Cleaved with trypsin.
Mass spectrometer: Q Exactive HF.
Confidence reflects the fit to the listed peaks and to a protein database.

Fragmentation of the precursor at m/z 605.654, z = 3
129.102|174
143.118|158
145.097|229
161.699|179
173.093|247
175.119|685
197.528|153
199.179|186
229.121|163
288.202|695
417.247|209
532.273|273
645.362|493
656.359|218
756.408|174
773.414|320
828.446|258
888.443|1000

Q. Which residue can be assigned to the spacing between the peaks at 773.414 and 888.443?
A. Gap 115.029: aspartate (D), residue mass 115.027.

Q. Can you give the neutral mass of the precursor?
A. 1813.940 Da, from (m/z − 1.00728) × 3.

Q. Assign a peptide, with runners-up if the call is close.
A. DKEALVTAVDGALDELR [98%]

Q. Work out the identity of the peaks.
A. 175.119 is y1+; 288.202 is y2+; 417.247 is y3+; 532.273 is y4+; 645.362 is y5+; 773.414 is y7+; 888.443 is y8+; 656.359 is b6+; 828.446 is b8+; 145.097 is int(TA-CO); 173.093 is int(TA); 229.121 is int(LD)

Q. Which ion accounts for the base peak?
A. At m/z 888.443 the ion is y8+, which denotes the last 8 residues (DGALDELR), charge 1+.

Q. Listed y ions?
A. y1, y2, y3, y4, y5, y7 and y8.

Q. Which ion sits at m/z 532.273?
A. Identity of m/z 532.273: y4+ - the last 4 residues (DELR), charge 1+.

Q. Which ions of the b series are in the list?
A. b6 and b8.